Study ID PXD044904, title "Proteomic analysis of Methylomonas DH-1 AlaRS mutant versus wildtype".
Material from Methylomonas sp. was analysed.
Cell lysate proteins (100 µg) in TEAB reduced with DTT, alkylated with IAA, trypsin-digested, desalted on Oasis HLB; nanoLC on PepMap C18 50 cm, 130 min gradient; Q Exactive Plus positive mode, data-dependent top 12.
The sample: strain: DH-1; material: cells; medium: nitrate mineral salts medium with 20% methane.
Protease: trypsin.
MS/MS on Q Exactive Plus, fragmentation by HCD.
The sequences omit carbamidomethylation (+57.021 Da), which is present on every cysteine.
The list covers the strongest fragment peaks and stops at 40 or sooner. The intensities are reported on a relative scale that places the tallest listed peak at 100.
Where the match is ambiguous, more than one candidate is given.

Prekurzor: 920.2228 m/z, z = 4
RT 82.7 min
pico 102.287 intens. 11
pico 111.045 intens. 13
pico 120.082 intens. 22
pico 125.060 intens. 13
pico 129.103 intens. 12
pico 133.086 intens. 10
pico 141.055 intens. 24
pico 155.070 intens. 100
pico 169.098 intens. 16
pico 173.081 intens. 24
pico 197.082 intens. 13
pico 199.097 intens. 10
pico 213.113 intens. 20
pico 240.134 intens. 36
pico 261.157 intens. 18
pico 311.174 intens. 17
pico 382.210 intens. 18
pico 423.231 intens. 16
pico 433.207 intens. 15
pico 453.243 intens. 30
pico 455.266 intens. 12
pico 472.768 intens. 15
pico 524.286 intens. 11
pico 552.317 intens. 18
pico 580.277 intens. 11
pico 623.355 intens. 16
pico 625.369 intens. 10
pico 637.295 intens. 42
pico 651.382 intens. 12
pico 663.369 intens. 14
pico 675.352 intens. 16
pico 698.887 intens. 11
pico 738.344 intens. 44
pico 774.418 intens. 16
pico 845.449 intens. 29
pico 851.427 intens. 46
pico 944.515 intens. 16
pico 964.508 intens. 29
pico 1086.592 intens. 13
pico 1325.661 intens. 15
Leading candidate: FGVSAAAAVAVAAPAAAAAVVEEQTEFDVILTGFGDNK, probability 0.90
Mods: none | Formula: C165H257N41O54 | Intensity explained: 53% | Bond coverage: 13 of 37
Matched peaks: y2 (261.157); y4 (433.207); y5 (580.277); y6 (637.295); y7 (738.344); y8 (851.427); y9 (964.508); y12 (1325.661); b8 (675.352); b9 (774.418); b10 (845.449); b11 (944.515); b13 (1086.592); y1-18 (129.103); AAP internal (240.134); AAPA internal (311.174); PAAAA internal (382.210); PAAAAA internal (453.243); Imm-F (120.082)